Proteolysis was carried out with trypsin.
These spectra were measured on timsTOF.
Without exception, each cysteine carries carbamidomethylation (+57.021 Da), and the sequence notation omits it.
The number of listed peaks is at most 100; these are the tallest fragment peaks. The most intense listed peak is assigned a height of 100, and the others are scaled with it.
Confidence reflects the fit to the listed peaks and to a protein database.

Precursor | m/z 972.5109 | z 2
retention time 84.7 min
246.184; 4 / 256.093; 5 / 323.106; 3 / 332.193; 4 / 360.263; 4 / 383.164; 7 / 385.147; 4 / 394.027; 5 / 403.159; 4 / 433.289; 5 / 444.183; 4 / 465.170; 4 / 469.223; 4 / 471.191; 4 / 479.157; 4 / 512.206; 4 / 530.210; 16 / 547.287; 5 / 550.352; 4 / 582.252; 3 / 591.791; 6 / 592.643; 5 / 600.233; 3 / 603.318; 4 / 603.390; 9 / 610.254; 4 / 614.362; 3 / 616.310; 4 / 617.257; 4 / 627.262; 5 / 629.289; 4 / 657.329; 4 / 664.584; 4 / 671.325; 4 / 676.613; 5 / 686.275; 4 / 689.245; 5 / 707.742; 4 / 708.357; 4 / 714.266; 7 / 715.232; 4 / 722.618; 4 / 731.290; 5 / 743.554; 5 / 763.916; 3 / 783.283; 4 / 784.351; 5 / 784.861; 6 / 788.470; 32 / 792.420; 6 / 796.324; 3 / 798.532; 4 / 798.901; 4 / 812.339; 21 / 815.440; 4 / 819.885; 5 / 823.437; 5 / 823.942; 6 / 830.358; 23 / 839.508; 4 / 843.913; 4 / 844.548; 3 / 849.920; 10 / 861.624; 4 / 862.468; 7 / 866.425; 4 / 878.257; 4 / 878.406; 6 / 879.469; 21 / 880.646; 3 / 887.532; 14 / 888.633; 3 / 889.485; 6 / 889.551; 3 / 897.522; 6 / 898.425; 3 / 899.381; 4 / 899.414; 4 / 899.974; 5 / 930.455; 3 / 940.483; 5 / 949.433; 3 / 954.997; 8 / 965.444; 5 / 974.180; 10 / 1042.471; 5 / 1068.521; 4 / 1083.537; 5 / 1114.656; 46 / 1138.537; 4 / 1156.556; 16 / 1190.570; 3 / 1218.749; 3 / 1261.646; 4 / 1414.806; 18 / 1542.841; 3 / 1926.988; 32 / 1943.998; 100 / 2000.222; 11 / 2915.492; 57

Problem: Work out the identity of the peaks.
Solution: p (1943.998), y10 (1114.656), y7 (788.470), b8 (830.358), b8-H2O (812.339), y16(2+) (879.469), y13 (1414.806), b11 (1156.556), b5 (530.210), y8 (887.532), y5 (603.390), b7-NH3 (714.266), b3-H2O (256.093), b7 (731.290), y2 (246.184), b11-H2O (1138.537), b5-H2O (512.206), b6 (617.257), y14 (1542.841), b6-NH3 (600.233)

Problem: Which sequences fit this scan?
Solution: DASQQSNVNLVNAMLLVK
Probability correct: 0.99

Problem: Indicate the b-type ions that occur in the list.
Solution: b5, b6, b7, b8 and b11.